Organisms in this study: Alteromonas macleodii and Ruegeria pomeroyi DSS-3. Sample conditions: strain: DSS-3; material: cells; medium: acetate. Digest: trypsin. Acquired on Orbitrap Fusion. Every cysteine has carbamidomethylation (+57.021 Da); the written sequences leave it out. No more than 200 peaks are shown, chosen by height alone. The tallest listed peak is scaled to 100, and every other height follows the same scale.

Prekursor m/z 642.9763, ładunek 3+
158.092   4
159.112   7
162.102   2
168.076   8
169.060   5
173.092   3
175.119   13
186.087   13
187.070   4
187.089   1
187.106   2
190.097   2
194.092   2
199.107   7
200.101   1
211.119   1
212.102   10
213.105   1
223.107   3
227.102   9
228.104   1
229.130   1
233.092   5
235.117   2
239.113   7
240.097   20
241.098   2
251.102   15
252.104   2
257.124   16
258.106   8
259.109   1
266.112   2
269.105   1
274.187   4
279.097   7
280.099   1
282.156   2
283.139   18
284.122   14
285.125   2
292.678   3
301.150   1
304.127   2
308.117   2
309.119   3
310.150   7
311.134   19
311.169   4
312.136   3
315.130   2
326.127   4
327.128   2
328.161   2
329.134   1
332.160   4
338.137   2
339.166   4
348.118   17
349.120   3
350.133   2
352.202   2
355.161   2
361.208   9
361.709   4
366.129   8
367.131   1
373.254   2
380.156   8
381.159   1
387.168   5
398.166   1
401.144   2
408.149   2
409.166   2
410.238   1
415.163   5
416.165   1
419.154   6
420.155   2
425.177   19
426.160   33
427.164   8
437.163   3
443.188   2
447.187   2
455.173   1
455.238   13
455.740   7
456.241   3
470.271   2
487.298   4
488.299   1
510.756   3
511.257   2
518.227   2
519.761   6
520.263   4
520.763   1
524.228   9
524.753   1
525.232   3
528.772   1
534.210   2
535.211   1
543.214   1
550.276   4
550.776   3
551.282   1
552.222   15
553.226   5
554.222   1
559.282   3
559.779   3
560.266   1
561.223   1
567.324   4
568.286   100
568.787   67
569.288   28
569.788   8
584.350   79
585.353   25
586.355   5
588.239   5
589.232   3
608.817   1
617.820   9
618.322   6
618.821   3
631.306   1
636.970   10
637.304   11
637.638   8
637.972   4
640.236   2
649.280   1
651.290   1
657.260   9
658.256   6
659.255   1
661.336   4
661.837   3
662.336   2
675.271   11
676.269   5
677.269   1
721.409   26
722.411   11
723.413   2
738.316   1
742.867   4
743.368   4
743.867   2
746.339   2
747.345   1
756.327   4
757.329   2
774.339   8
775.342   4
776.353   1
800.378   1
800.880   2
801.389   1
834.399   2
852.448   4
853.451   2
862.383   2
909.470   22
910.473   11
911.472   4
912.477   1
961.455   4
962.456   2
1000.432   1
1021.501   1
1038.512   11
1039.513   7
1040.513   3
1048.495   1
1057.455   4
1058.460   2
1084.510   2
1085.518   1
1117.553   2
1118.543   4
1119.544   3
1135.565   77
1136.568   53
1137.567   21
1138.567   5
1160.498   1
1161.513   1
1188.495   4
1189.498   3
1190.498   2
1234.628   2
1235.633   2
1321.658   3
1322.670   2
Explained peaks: 175.12 [y1], 274.19 [y2], 373.25 [y3], 487.30 [y4], 584.35 [y5], 292.68 [y5^2+], 721.41 [y6], 361.21 [y6^2+], 852.45 [y7], 909.47 [y8], 455.24 [y8^2+], 1038.51 [y9], 519.76 [y9^2+], 1135.57 [y10], 568.29 [y10^2+], 1234.63 [y11], 617.82 [y11^2+], 1321.66 [y12], 661.34 [y12^2+], 742.87 [y13^2+], 800.38 [y14^2+], 186.09 [b2], 257.12 [b3], 328.16 [b4], 443.19 [b5], 470.27 [y4-NH3], 567.32 [y5-NH3], 510.76 [y9-H2O^2+], 1117.55 [y10-H2O], 1118.54 [y10-NH3], 559.28 [y10-H2O^2+], 608.82 [y11-H2O^2+], 168.08 [b2-H2O], 169.06 [b2-NH3], 239.11 [b3-H2O], 240.10 [b3-NH3], 310.15 [b4-H2O], 311.13 [b4-NH3], 425.18 [b5-H2O], 426.16 [b5-NH3], 588.24 [b6-H2O], 675.27 [b7-H2O], 774.34 [b8-H2O], 1000.43 [b10-H2O], 1057.46 [b11-H2O], 1188.50 [b12-H2O], 158.09 [a2], 229.13 [a3], 636.97 [precursor-H2O^3+], 159.11 [internal SV-CO], 187.07 [internal AD], 187.11 [internal SV], 199.11 [internal PE-CO], 200.10 [internal GAA], 212.10 [internal PN], 223.11 [internal YS-CO], 227.10 [internal PE], 233.09 [internal YS-H2O], 235.12 [internal HP], 251.10 [internal YS], 258.11 [internal AAD], 266.11 [internal PEG-H2O], 269.11 [internal MH], 279.10 [internal DY], 284.12 [internal PEG], 311.17 [internal PNV], 315.13 [internal GAAD], 326.13 [internal GMH], 348.12 [internal DYS-H2O], 350.13 [internal ADY], 366.13 [internal DYS], 410.24 [internal PNVV], 415.16 [internal PEGM], 437.16 [internal ADYS], 552.22 [internal PEGMH], 187.09 [b2 isotope], 213.11 [internal PN isotope], 228.10 [internal PE isotope], 252.10 [internal YS isotope], 259.11 [internal AAD isotope], 280.10 [internal DY isotope], 285.13 [internal PEG isotope], 312.14 [b4-NH3 isotope], 349.12 [internal DYS-H2O isotope], 361.71 [y6^2+ isotope], 367.13 [internal DYS isotope], 416.17 [internal PEGM isotope], 427.16 [b5-NH3 isotope], 455.74 [y8^2+ isotope], 456.24 [y8^2+ 2nd isotope], 488.30 [y4 isotope], 511.26 [y9-H2O^2+ isotope], 520.26 [y9^2+ isotope], 520.76 [y9^2+ 2nd isotope], 553.23 [internal PEGMH isotope], 559.78 [y10-H2O^2+ isotope], 568.79 [y10^2+ isotope], 569.29 [y10^2+ 2nd isotope], 569.79 [y10^2+ 3rd isotope], 585.35 [y5 isotope], 586.36 [y5 2nd isotope], 618.32 [y11^2+ isotope], 618.82 [y11^2+ 2nd isotope], 637.30 [precursor-H2O^3+ isotope], 637.64 [precursor-H2O^3+ 2nd isotope], 637.97 [precursor-H2O^3+ 3rd isotope], 661.84 [y12^2+ isotope], 662.34 [y12^2+ 2nd isotope], 676.27 [b7-H2O isotope], 677.27 [b7-H2O 2nd isotope], 722.41 [y6 isotope], 723.41 [y6 2nd isotope], 743.37 [y13^2+ isotope], 743.87 [y13^2+ 2nd isotope], 775.34 [b8-H2O isotope], 776.35 [b8-H2O 2nd isotope], 800.88 [y14^2+ isotope], 801.39 [y14^2+ 2nd isotope], 853.45 [y7 isotope], 910.47 [y8 isotope], 911.47 [y8 2nd isotope], 912.48 [y8 3rd isotope], 1039.51 [y9 isotope], 1040.51 [y9 2nd isotope], 1058.46 [b11-H2O isotope], 1119.54 [y10-NH3 isotope], 1136.57 [y10 isotope], 1137.57 [y10 2nd isotope], 1138.57 [y10 3rd isotope], 1189.50 [b12-H2O isotope], 1190.50 [b12-H2O 2nd isotope], 1235.63 [y11 isotope], 1322.67 [y12 isotope]
Putative peptide: QGAADYSVPEGMHPNVVR, 99%
Formula: C82H127N25O27S | Calculated mass: 1925.9054 Da | Intensity explained: 87% | Backbone bonds with an ion: 16 of 17 | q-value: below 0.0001 | Neutral mass: 1925.907 Da | Order not shown by the fragments: Q1-G2